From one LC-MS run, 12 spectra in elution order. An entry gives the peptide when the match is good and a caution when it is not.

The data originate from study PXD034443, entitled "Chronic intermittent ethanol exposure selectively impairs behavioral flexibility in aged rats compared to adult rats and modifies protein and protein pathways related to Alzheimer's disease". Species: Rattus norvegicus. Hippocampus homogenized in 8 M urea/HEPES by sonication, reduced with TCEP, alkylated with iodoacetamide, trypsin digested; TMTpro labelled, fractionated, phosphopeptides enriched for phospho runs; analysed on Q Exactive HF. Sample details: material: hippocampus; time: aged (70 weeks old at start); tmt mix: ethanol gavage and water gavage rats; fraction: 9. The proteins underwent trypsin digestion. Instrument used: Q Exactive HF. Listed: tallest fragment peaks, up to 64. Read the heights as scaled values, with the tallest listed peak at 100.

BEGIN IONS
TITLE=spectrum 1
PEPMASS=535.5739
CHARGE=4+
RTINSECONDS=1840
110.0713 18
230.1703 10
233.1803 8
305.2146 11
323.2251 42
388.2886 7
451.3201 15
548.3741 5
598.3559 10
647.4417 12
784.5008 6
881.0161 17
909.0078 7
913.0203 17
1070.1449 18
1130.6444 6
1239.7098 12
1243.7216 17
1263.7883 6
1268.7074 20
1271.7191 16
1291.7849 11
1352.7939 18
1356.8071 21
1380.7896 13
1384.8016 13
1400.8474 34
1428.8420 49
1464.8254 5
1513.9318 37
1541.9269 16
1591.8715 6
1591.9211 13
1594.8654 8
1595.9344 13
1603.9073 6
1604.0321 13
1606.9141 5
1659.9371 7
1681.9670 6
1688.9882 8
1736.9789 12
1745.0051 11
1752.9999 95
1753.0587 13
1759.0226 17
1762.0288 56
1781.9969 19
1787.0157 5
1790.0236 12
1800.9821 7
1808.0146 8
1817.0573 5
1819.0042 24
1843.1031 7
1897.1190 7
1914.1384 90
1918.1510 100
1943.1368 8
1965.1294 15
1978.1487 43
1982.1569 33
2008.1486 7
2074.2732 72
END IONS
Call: none found

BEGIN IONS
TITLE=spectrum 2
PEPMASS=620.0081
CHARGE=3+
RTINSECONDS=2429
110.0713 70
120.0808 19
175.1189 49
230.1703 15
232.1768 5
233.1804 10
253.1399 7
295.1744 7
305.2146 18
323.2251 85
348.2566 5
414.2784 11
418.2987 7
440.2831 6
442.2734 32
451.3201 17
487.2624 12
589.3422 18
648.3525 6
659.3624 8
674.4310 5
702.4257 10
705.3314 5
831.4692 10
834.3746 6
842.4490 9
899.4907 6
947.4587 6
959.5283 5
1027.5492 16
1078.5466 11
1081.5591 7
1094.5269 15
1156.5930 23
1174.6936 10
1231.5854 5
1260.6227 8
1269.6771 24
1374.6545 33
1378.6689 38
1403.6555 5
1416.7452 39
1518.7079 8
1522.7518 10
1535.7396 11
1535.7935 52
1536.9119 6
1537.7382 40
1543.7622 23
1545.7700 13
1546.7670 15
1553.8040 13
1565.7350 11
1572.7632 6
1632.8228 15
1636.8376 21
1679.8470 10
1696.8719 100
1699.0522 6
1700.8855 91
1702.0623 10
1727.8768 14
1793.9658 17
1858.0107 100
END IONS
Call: not identified

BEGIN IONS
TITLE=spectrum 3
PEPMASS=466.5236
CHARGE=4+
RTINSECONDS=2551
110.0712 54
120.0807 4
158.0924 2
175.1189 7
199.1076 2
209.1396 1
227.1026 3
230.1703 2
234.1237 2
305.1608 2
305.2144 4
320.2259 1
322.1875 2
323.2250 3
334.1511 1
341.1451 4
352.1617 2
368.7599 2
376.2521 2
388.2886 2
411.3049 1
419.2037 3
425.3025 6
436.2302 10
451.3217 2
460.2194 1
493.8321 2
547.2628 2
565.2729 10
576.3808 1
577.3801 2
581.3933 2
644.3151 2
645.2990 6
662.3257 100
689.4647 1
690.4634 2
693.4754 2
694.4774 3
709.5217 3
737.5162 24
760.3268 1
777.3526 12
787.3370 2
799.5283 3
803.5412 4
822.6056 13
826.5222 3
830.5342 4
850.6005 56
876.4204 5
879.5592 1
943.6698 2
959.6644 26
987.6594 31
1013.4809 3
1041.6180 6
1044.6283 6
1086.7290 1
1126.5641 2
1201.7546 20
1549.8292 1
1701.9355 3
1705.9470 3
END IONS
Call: [TMTpro]-K[TMTpro]LQERDYFR 60%
Peak labels: b2 at 850.6005 | b1 at 737.5162 | a2 at 822.6056 | y1 at 175.1189 | Imm-F at 120.0807 | tag ion at 305.2144 | y7 at 1013.4809 | a1 at 709.5217 | y1-17 at 158.0924 | y2 at 322.1875 | y2-17 at 305.1608 | y8 at 1126.5641

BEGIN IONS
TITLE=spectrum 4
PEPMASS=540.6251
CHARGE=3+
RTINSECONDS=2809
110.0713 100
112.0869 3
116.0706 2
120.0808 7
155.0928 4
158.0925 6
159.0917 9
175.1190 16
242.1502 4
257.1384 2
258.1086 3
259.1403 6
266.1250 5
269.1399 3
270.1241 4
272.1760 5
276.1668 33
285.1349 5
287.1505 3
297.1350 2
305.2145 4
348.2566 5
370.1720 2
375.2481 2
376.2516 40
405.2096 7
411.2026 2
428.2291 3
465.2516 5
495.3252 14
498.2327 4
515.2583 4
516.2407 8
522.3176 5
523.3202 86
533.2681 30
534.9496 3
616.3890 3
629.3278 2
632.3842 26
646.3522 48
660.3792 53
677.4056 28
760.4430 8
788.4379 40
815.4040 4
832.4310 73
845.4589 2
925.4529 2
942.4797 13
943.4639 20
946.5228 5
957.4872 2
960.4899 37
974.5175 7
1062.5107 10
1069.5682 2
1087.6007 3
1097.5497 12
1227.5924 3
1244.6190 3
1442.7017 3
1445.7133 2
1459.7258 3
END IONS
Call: [TMTpro]-APC[Carbamidomethyl]RGQQELTR 75%
Peak labels: y5 at 646.3522 | b1 at 376.2516 | y2 at 276.1668 | y1 at 175.1190 | b6 at 974.5175 | y2-17 at 259.1403 | y1-17 at 158.0925 | a1 at 348.2566 | a6 at 946.5228 | tag ion at 305.2145 | y10 at 1244.6190 | prec-17^3 at 534.9496 | y10-17 at 1227.5924 | Imm-R-17 at 112.0869 | y5-17 at 629.3278 | b6-17 at 957.4872

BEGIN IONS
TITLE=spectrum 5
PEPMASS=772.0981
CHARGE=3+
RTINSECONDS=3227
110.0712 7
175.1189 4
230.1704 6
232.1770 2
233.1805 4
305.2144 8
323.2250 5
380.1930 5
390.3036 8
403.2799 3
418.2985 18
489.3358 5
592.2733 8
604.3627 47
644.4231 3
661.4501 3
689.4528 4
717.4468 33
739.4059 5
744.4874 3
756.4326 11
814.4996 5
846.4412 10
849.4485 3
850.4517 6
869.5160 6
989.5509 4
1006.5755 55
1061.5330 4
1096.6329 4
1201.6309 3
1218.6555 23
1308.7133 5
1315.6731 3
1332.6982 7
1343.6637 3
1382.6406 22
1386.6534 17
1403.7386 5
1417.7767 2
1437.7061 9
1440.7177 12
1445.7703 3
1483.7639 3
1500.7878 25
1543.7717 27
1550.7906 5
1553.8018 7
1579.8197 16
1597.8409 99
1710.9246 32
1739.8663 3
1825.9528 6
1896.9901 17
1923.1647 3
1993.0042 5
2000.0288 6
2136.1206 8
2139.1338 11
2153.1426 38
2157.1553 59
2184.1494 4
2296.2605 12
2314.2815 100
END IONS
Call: none found

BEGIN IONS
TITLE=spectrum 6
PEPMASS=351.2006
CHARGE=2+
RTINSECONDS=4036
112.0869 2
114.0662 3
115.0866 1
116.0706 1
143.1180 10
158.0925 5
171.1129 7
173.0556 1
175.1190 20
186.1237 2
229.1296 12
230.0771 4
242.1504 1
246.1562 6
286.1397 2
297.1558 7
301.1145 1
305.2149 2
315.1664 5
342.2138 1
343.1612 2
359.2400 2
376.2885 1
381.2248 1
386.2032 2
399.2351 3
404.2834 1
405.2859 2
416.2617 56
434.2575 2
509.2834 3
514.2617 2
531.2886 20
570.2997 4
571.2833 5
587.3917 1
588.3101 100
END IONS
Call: [Acetyl]-ATAGLAR 65%
Peak labels: y4 at 416.2617 | y1 at 175.1190 | y2-17 at 229.1296 | y2 at 246.1562 | a4 at 315.1664 | y1-17 at 158.0925 | y4-17 at 399.2351 | b4 at 343.1612 | b3 at 286.1397 | y3 at 359.2400 | Imm-R-17 at 112.0869 | internal-AGL at 242.1504 | y3-17 at 342.2138

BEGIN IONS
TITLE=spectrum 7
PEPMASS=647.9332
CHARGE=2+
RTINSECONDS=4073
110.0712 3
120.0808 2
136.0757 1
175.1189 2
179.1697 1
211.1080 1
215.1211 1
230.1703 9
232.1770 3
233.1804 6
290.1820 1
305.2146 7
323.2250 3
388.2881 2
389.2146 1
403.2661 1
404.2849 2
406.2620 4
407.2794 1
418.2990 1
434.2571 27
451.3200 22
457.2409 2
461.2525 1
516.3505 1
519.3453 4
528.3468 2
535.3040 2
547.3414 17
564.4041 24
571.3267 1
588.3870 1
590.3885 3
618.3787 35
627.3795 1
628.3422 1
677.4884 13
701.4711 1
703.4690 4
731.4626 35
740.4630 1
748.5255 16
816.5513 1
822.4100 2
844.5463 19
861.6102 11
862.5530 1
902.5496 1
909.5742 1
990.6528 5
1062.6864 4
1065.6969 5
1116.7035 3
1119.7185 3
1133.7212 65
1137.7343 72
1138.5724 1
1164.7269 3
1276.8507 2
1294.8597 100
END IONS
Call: no reliable match

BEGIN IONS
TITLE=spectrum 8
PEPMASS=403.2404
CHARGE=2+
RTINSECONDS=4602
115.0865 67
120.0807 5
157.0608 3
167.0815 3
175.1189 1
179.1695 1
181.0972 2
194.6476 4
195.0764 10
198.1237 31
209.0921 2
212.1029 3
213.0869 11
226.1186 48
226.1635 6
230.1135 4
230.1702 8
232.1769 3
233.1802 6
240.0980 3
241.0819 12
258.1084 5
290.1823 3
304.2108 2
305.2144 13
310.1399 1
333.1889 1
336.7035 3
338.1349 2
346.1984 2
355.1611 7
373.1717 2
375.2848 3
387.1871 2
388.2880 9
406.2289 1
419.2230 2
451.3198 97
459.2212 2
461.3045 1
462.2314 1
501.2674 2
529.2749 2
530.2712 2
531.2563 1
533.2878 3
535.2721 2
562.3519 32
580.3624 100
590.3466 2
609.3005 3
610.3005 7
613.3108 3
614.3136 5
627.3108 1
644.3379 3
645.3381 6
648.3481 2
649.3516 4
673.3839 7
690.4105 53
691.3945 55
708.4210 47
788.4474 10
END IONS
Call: no reliable match

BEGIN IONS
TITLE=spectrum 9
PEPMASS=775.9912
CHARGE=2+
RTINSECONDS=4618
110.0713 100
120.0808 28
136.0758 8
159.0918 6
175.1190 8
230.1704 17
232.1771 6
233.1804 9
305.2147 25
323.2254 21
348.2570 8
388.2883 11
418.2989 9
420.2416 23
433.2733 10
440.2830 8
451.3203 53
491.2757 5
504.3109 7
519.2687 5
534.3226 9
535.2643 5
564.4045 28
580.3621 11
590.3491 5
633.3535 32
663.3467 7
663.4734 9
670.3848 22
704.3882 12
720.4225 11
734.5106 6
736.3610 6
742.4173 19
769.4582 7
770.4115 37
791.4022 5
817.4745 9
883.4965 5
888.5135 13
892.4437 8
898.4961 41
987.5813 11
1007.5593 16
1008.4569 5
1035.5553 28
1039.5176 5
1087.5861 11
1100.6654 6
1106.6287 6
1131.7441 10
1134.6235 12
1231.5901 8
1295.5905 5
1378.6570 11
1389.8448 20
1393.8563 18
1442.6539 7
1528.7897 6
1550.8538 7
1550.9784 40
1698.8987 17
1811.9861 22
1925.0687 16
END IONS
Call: unassigned

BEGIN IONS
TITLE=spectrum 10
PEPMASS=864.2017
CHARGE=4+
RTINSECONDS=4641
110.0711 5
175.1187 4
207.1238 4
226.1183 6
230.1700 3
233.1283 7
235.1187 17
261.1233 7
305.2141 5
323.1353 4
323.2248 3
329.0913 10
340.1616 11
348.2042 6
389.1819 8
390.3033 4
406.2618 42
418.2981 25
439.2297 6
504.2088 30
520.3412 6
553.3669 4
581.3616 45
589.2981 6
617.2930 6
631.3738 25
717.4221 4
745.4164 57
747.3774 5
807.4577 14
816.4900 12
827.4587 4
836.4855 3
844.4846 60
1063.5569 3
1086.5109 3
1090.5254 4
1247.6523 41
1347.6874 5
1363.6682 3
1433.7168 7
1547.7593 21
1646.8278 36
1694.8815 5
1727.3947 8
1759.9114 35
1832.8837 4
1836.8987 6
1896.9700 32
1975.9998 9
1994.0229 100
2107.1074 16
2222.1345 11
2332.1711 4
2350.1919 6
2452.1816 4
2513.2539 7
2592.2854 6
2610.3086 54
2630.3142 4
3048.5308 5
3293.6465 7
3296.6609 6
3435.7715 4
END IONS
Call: unidentified

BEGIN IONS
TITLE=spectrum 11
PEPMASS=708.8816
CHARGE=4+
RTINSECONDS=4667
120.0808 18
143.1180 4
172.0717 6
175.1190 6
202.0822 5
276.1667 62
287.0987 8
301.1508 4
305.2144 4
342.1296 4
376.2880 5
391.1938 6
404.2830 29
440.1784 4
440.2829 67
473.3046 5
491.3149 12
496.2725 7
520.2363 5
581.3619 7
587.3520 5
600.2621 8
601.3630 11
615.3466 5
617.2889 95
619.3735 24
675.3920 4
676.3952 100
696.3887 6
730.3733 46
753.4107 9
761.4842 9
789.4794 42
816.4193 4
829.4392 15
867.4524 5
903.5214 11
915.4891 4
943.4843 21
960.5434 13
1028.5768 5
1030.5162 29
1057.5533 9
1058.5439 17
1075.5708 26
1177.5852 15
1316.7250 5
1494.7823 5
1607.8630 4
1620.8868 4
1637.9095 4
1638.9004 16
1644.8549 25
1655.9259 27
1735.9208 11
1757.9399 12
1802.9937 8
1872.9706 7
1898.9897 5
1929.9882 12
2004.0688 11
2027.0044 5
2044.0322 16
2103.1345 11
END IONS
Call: unknown

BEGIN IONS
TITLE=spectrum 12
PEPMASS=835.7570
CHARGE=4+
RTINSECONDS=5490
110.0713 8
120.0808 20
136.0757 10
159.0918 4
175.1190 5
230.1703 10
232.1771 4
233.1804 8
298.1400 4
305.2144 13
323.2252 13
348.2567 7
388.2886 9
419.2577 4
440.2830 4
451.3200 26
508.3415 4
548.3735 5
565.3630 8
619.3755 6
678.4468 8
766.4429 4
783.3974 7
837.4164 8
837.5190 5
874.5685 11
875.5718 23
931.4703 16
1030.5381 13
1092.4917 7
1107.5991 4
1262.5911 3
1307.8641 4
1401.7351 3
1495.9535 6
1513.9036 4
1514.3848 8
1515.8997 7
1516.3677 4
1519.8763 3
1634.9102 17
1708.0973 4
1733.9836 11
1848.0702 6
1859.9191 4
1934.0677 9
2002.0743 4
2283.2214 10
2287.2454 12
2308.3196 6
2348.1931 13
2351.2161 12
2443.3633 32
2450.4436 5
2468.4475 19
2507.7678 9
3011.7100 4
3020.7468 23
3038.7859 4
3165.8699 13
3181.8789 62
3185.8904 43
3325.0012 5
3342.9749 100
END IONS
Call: none found